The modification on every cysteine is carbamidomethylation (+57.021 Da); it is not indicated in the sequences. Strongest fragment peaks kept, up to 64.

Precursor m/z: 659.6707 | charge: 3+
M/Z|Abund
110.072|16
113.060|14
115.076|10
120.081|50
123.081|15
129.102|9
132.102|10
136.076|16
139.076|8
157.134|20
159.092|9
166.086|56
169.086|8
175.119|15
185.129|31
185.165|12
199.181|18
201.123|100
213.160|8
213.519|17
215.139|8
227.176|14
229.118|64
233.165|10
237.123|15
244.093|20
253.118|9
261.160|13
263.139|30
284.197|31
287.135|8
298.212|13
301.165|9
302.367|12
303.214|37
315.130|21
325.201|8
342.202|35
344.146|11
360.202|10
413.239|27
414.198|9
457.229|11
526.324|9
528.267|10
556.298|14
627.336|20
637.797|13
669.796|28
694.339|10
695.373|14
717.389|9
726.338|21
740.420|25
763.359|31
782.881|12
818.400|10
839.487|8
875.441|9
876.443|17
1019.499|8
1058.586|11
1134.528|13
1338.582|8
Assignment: DIIAILGM(+15.99)DE(+14.02)LSEEDKR (prob. 0.90)
Molecular formula: C83H141N21O32S
Precursor error: +6.6 ppm
Explained intensity: 43%
Bond coverage: 11 of 16
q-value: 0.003
Protein: ATP synthase subunit beta (atpD, Q5ZRA1)
Protein positions: 371-387
Organism: Legionella pneumophila
Observed mass: 1975.990 Da
Order not fixed by the main ion series: D1-I2, G7-M8, S12-D15
Assigned peaks:
175.119	y1
303.214	y2
763.359	y6
876.443	y7
1019.499	y8
1134.528	y9
1338.582	y11
669.796	y11^2
726.338	y12^2
782.881	y13^2
818.400	y14^2
229.118	b2
342.202	b3
413.239	b4
526.324	b5
637.797	y11-CH4SO^2
694.339	y12-CH4SO^2
201.123	a2
284.197	internal ILG
298.212	internal IIA

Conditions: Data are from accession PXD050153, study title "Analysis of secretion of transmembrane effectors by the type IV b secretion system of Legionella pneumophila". Sample from Legionella pneumophila. Protein digestion was performed with trypsin. For these measurements the instrument was Q Exactive and fragmentation was done by HCD.